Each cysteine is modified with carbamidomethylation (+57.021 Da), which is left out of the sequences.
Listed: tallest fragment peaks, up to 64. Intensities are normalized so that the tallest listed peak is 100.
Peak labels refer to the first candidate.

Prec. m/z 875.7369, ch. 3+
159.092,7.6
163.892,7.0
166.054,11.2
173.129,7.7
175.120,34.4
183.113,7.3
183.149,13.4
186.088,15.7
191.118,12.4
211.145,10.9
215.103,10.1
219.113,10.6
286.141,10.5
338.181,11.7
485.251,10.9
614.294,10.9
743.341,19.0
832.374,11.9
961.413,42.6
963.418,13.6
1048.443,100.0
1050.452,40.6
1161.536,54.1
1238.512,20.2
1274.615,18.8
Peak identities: 175.120 y1 | 338.181 y2 | 485.251 y3 | 614.294 y4 | 743.341 y5 | 961.413 y7 | 1048.443 y8 | 1161.536 y9 | 1274.615 y10 | 219.113 b2 | 1238.512 b13 | 963.418 b10-H2O | 191.118 a2
Putative peptide: AFDSVTDSTGAADLLISSMEEFYR
How sure: strong, 90%
Formula: C114H173N27O42S | Cleavages seen: 11 of 23 | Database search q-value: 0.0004 | From protein: Acetyl-coa carboxylase (ACC, B5YMF5) | Position in protein: 852-875 | Observed mass: 2624.189 Da | Order not fixed by the main ion series: A1-F2, D3-D13, S18-M19

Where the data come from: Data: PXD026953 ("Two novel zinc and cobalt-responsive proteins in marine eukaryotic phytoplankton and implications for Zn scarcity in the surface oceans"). Sample conditions: organism: Thalassiosira pseudonana; strain: CCMP1335; material: whole cells; treatment: cobalt added (no zinc); time: log phase; medium: EDTA-buffered trace metal seawater medium. Digest: trypsin. Measurements were performed with Q Exactive as the instrument.